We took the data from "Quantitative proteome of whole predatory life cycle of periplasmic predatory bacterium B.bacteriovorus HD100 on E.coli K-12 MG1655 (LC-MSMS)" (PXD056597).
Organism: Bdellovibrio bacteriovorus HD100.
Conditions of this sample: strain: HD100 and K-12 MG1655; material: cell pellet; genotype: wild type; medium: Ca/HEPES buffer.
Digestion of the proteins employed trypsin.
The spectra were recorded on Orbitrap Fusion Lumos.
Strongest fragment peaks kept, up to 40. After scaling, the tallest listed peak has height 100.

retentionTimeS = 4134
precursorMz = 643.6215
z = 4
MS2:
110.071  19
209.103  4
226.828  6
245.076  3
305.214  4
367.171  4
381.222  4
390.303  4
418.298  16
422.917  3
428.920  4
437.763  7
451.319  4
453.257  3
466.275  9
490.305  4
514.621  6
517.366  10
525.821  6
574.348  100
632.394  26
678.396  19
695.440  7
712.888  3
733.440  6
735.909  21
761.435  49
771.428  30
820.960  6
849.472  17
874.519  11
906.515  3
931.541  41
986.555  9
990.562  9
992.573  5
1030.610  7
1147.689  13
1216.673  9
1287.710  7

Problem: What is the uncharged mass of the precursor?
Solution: Multiplying (m/z − 1.00728) by 4 gives a neutral mass of 2570.457 Da.

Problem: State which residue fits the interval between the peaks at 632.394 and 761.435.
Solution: Here the gap is 129.041, a match for glutamate (E) with its residue mass of 129.043.

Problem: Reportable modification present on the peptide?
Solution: Yes, it carries a TMTpro tag on the N-terminus and a TMTpro tag on K19.

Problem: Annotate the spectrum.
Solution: 451.319 is y1 +K[TMTpro]; 695.440 is y3 +PF; 490.305 is y6++ +GAR; 525.821 is y7++ +A; 1147.689 is y8 +P; 574.348 is y8++; 428.920 is y9+++ +H; 678.396 is y10++ +A; 735.909 is y11++ +D; 771.428 is y12++ +A; 514.621 is y12+++; 820.960 is y13++ +V; 849.472 is y14++ +G; 418.298 is b1 +[TMTpro]-I; 517.366 is b2 +V; 632.394 is b3 +D; 761.435 is b4 +E; 874.519 is b5 +L; 931.541 is b6 +G; 1030.610 is b7 +V; 1216.673 is b9 +AD; 1287.710 is b10 +A; 712.888 is b11++ +H; 390.303 is a1; 733.440 is a4; 209.103 is int AH; 245.076 is int DE; 453.257 is int PAGAR; 110.071 is Imm-H; 305.214 is tag ion

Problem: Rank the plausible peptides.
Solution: [TMTpro]-IVDELGVADAHPAGARPFK[TMTpro], almost certain